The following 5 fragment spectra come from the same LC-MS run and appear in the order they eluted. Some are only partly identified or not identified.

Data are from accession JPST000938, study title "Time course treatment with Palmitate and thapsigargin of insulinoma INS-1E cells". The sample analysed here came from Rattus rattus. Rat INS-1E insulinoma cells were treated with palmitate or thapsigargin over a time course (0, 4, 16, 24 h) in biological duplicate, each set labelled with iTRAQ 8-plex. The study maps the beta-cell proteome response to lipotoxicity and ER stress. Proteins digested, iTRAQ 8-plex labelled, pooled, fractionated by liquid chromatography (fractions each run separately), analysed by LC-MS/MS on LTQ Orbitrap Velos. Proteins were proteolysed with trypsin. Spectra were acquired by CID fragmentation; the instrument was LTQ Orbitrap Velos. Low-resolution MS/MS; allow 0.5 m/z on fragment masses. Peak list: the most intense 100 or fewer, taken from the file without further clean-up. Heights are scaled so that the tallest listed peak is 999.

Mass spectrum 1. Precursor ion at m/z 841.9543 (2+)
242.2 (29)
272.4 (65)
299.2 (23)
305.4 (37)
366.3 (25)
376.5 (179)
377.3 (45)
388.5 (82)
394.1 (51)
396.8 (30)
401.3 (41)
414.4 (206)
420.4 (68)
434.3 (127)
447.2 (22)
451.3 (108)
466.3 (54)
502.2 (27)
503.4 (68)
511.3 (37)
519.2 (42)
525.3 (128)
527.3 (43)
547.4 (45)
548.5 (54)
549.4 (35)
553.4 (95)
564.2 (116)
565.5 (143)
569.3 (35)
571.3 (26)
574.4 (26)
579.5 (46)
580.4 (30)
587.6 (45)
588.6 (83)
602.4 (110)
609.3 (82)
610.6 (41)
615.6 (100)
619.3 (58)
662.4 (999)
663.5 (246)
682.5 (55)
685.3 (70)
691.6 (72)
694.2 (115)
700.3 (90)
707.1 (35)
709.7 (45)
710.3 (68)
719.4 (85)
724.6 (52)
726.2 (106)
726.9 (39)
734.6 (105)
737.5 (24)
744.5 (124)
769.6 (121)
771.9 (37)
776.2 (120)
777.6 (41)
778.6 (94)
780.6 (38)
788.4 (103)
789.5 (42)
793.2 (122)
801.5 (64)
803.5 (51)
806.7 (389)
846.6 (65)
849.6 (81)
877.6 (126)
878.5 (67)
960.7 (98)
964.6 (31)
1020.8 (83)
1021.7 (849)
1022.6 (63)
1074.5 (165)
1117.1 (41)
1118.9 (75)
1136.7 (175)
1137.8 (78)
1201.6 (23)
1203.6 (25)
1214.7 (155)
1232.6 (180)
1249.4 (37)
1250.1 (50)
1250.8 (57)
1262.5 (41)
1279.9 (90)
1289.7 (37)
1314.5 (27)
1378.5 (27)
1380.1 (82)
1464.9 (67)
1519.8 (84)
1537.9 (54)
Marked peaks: 451.3 -> y_1 | 806.7 -> y_4 | 964.6 -> y_6 | 1021.7 -> y_7 | 1136.7 -> y_8 | 434.3 -> b_1 | 547.4 -> b_2 | 662.4 -> b_3 | 719.4 -> b_4 | 1232.6 -> b_9 | 1214.7 -> b_9-H2O | 788.4 -> b_5-H2O or y_4-H2O | 877.6 -> y_5 or b_6 | 663.5 -> b_3 13C | 1022.6 -> y_7 13C | 1137.8 -> y_8 13C
Candidate: [iTRAQ8plex]-ELN[Deamidated]GSAPEEK[iTRAQ8plex], almost certain
Explained intensity: 40%; Bond coverage: 6 of 9; Residues whose order the peaks leave open: S5-A6, P7-E9

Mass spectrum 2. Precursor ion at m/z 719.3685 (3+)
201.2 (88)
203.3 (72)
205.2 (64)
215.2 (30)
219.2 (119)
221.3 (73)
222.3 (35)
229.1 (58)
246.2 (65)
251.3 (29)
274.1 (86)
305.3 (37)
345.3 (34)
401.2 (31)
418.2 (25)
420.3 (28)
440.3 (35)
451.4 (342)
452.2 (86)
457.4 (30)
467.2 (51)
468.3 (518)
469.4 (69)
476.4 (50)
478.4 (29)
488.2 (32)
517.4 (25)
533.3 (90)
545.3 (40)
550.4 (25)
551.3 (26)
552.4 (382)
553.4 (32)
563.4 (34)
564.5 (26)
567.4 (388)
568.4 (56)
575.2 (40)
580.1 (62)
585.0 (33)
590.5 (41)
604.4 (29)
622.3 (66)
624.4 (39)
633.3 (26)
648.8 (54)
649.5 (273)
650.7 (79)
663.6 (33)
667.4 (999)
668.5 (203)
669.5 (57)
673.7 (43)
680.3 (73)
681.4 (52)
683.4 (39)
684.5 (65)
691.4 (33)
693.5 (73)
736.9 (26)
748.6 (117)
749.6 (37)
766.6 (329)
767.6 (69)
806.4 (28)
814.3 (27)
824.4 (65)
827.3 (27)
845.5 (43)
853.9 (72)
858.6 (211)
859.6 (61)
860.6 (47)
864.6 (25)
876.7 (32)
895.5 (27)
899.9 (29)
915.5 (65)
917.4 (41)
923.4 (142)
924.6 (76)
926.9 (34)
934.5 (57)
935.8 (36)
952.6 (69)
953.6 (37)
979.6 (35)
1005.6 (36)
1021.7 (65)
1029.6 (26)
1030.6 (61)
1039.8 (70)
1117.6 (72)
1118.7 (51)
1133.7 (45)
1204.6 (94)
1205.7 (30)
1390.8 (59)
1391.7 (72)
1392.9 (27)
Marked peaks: 451.4 -> y_1 | 552.4 -> y_2 | 667.4 -> y_3 | 766.6 -> y_4 | 895.5 -> y_5 | 952.6 -> y_6 | 468.3 -> b_1 | 567.4 -> b_2 | 624.4 -> b_3 | 858.6 -> b_5 | 915.5 -> b_6 | 1030.6 -> b_7 | 1117.6 -> b_8 | 1204.6 -> b_9 | 1390.8 -> b_11 | 748.6 -> y_4-H2O | 934.5 -> y_6-H2O | 693.5 -> b_4-H2O | 440.3 -> a_1 | 649.5 -> y_3-H2O or y_10++ | 452.2 -> y_1 13C | 469.4 -> b_1 13C | 553.4 -> y_2 13C | 568.4 -> b_2 13C | 668.5 -> y_3 13C | 749.6 -> y_4-H2O 13C | 767.6 -> y_4 13C | 859.6 -> b_5 13C | 953.6 -> y_6 13C | 1118.7 -> b_8 13C | 1205.7 -> b_9 13C
Candidate: [iTRAQ8plex]-YVGSFGN[Deamidated]SSGEVDTK[iTRAQ8plex], highly likely
Explained intensity: 60%; Bond coverage: 13 of 14; Residues whose order the peaks leave open: S4-F5

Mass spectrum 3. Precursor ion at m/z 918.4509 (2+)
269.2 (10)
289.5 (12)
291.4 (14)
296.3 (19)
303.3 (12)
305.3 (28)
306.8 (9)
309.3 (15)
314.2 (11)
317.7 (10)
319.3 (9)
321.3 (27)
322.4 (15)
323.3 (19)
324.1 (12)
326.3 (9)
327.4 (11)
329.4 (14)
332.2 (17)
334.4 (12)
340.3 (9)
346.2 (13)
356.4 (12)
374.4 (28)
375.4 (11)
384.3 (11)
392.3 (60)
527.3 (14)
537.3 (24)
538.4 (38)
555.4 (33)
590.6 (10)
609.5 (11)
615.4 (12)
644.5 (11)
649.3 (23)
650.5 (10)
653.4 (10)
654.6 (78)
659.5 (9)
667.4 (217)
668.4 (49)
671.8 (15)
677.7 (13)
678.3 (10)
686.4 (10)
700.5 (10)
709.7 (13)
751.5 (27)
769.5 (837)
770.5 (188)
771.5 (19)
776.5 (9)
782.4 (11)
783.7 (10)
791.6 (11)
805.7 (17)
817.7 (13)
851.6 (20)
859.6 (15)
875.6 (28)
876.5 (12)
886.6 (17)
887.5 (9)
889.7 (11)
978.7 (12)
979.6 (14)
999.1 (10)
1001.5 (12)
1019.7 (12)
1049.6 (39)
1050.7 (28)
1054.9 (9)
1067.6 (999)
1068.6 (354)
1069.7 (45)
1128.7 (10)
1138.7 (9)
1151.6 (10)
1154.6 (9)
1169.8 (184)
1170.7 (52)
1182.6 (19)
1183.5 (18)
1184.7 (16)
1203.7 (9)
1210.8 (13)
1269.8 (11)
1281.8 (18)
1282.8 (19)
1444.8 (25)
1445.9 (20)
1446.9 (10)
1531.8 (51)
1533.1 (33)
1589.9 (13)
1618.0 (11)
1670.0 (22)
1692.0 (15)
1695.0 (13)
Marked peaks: 538.4 -> y_4 | 667.4 -> y_5 | 1067.6 -> y_9 | 1444.8 -> y_12 | 392.3 -> b_1 | 555.4 -> b_2 | 654.6 -> b_3 | 769.5 -> b_4 | 1169.8 -> b_8 | 649.3 -> y_5-H2O | 1049.6 -> y_9-H2O | 537.3 -> b_2-H2O | 751.5 -> b_4-H2O | 650.5 -> y_5-H2O 13C | 668.4 -> y_5 13C | 770.5 -> b_4 13C | 1068.6 -> y_9 13C | 1170.7 -> b_8 13C | 1445.9 -> y_12 13C
Candidate: [iTRAQ8plex]-SYVDPSTDERLSY, almost certain
Explained intensity: 73%; Bond coverage: 6 of 12; Residues whose order the peaks leave open: P5-D8, R10-Y13

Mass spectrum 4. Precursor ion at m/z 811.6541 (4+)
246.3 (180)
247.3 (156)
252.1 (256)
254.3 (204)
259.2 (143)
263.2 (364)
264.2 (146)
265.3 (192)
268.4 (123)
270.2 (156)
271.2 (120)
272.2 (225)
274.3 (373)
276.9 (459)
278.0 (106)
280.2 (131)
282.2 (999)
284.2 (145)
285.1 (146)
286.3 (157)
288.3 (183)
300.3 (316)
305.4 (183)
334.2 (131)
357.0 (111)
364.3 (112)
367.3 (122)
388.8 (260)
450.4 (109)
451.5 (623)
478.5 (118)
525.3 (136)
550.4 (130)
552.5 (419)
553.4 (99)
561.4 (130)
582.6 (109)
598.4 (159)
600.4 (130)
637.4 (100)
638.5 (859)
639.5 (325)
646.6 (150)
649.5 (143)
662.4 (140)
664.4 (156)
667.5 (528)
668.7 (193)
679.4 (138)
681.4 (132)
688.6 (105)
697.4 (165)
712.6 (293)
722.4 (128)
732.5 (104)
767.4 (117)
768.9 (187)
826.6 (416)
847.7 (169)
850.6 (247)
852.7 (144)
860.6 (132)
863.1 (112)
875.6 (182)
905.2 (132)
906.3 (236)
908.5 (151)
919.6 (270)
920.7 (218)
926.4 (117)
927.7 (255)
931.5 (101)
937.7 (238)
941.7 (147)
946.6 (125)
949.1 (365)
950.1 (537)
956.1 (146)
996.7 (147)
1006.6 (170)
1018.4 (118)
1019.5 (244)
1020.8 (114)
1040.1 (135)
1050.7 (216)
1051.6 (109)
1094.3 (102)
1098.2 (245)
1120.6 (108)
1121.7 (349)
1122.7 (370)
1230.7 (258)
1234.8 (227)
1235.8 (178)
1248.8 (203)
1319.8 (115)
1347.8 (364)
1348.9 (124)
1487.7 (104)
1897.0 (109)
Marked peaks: 451.5 -> y_1 | 552.5 -> y_2 | 276.9 -> y_2++ | 667.5 -> y_3 | 1248.8 -> y_8 | 767.4 -> y_11++ | 525.3 -> b_2 | 638.5 -> b_3 | 850.6 -> b_5 | 937.7 -> b_6 | 1050.7 -> b_7 | 1121.7 -> b_8 | 1234.8 -> b_9 | 1897.0 -> b_15 | 649.5 -> y_3-H2O | 996.7 -> y_15-H2O++ | 919.6 -> b_6-H2O | 875.6 -> b_14-H2O++ | 1040.1 -> b_17-H2O++ | 949.1 -> y_14++ or b_15++ | 1347.8 -> y_9 or b_10 | 553.4 -> y_2 13C | 639.5 -> b_3 13C | 1051.6 -> b_7 13C | 1235.8 -> b_9 13C
Candidate: [iTRAQ8plex]-YGLPDSLAILSEM[Oxidation]GEVTEGMM[Dioxidation]DTK[iTRAQ8plex], about even; or [iTRAQ8plex]-YGLPDSLAILSEM[Oxidation]GEVTEGM[Dioxidation]MDTK[iTRAQ8plex], less likely; or [iTRAQ8plex]-YGLPDSLAILSEMGEVTEGM[Dioxidation]M[Oxidation]DTK[iTRAQ8plex], less likely

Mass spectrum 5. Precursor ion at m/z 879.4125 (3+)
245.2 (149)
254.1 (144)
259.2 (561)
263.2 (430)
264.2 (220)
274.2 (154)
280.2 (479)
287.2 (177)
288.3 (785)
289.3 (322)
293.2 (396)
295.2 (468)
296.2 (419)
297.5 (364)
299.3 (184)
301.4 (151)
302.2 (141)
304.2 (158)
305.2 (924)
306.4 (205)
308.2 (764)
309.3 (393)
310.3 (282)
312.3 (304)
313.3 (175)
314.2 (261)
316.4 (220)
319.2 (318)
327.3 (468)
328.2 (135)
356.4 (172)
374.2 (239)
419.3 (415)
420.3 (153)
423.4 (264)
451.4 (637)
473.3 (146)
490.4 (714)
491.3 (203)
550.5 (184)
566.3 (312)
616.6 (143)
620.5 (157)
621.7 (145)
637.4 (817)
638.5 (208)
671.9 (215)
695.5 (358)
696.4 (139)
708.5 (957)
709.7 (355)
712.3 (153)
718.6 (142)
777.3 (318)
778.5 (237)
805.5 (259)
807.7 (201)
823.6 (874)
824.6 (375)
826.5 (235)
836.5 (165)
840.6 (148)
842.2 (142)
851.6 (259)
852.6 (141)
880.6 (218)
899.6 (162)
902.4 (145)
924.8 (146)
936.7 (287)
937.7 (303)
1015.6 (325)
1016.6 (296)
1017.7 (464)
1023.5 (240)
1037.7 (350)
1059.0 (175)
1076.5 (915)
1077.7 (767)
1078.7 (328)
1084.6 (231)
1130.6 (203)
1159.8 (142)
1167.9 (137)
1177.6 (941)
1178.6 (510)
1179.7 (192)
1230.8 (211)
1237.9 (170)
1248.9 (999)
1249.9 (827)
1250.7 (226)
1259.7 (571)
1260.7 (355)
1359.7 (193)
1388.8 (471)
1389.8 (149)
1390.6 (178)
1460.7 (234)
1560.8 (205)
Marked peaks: 288.3 -> y_2 | 451.4 -> y_3 | 566.3 -> y_4 | 695.5 -> y_5 | 823.6 -> y_6 | 936.7 -> y_7 | 1076.5 -> y_9 | 1177.6 -> y_10 | 419.3 -> b_1 | 490.4 -> b_2 | 637.4 -> b_3 | 708.5 -> b_4 | 1015.6 -> b_6 | 1130.6 -> b_7 | 1259.7 -> b_8 | 1388.8 -> b_9 | 1560.8 -> b_11 | 805.5 -> y_6-H2O | 1359.7 -> y_12-H2O | 473.3 -> b_2-NH3 | 620.5 -> b_3-NH3 | 1084.6 -> b_17-H2O++ | 840.6 -> a_5 | 420.3 -> b_1 13C | 491.3 -> b_2 13C | 638.5 -> b_3 13C | 696.4 -> y_5 13C | 709.7 -> b_4 13C | 824.6 -> y_6 13C | 1178.6 -> y_10 13C | 1260.7 -> b_8 13C | 1389.8 -> b_9 13C
Candidate: [iTRAQ8plex]-NAFAC[Carbamidomethyl]FDEEATGT[Dehydrated]IQEDYLR, about even; or [iTRAQ8plex]-NAFAC[Carbamidomethyl]FDEEAT[Dehydrated]GTIQEDYLR, less likely